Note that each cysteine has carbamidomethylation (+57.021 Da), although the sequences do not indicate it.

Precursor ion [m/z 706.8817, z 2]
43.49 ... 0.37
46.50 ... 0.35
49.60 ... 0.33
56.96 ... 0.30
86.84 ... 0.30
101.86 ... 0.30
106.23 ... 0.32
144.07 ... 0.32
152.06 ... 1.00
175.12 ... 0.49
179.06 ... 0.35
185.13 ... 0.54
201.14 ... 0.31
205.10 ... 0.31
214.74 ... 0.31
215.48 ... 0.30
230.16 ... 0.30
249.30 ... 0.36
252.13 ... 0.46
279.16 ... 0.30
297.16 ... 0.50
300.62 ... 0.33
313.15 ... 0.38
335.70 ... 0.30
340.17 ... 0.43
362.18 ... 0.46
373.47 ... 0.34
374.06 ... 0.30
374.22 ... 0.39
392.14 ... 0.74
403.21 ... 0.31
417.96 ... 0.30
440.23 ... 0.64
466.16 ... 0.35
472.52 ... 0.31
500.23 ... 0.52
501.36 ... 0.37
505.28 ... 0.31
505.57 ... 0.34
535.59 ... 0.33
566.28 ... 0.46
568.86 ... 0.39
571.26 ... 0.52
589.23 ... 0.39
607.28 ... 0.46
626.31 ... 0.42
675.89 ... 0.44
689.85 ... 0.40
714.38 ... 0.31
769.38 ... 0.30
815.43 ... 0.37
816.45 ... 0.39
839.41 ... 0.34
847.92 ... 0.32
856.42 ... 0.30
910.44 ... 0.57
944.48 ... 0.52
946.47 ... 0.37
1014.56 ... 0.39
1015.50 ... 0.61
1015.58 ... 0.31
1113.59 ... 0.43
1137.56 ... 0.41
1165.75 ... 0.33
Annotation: 175.12 y(1), 374.22 y(3), 815.43 y(7), 944.48 y(8), 1015.50 y(9)
Likeliest peptide: LQRAEEQALQAR (prob. 90%)
Mods: none; Formula: C58H101N21O20; Monoisotopic mass: 1411.7532 Da; Mass error: -3.1 ppm; Share of listed intensity explained: 9%; Species: Chlamydomonas reinhardtii

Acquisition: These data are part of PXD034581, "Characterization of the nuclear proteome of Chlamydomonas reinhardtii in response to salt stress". Taxonomy: Chlamydomonas reinhardtii. Sample conditions: strain: CC-503 cw92 mt+; material: cells; extract: nuclear proteins; medium: TAP medium; time: 24 h. Proteolysis was carried out with trypsin. Measured on maXis.